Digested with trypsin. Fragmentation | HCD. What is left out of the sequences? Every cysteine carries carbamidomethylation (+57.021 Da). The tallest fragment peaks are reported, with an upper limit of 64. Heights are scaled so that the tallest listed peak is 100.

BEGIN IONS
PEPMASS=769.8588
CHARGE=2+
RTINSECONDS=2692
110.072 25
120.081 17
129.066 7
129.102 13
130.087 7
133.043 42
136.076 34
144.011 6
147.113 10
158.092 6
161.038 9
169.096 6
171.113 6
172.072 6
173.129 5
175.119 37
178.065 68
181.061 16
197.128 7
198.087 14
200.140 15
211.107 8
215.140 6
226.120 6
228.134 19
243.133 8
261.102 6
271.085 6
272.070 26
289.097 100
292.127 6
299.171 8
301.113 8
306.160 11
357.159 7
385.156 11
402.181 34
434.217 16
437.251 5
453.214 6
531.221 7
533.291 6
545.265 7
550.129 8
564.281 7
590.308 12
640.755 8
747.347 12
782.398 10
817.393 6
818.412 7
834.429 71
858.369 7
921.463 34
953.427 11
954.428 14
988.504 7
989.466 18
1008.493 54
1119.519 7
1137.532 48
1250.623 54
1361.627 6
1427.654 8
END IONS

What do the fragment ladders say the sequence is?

Given a precursor m/z of 769.8588 and a charge of 2+, the neutral mass equals 1537.703 Da.

The y series goes from the C-terminus, and its starting value is water plus a proton (19.018):
y1 175.119: +156.101 = R
y2 306.160: +131.041 = M
y3 434.217: +128.057 = Q
y4 533.291: +99.074 = V
y5 590.308: +57.017 = G
y7 834.429: +244.121 = a gap that could be F + P, or L/I + M
y8 921.463: +87.034 = S
y9 1008.493: +87.030 = S
y10 1137.532: +129.039 = E
y11 1250.623: +113.091 = L/I
Beyond the last y ion, up to the whole peptide (MH+): 288.09 = a gap that could be C(+57.02) + Q

Start at 1.007 (a proton) and follow the b series from the N-terminus:
b2 289.097: +288.090 = a gap that could be C(+57.02) + Q
b3 402.181: +113.084 = L/I
b4 531.221: +129.040 = E

That gives <288.090>LESS<244.121>GVQMR; these steps do not settle the rest. Leu and Ile weigh the same, so both are written L.

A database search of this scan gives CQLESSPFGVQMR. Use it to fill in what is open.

- C(+57.02)Q: calculated 288.089, observed 288.090
- PF: calculated 244.121, observed 244.121
The whole peptide comes to 1537.702 Da, against 1537.703 measured.

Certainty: secure, 99%
What each peak is:
| m/z | ion |
|---|---|
| 120.081 | Imm-F |
| 133.043 | a1 |
| 158.092 | y1-NH3 |
| 175.119 | y1 |
| 200.140 | int. VQ-CO |
| 215.140 | int. LE-CO |
| 228.134 | int. VQ |
| 243.133 | int. LE |
| 261.102 | a2 |
| 271.085 | b2-H2O |
| 272.070 | b2-NH3 |
| 289.097 | b2 |
| 306.160 | y2 |
| 385.156 | b3-NH3 |
| 402.181 | b3 |
| 434.217 | y3 |
| 531.221 | b4 |
| 533.291 | y4 |
| 590.308 | y5 |
| 834.429 | y7 |
| 921.463 | y8 |
| 1008.493 | y9 |
| 1119.519 | y10-H2O |
| 1137.532 | y10 |
| 1250.623 | y11 |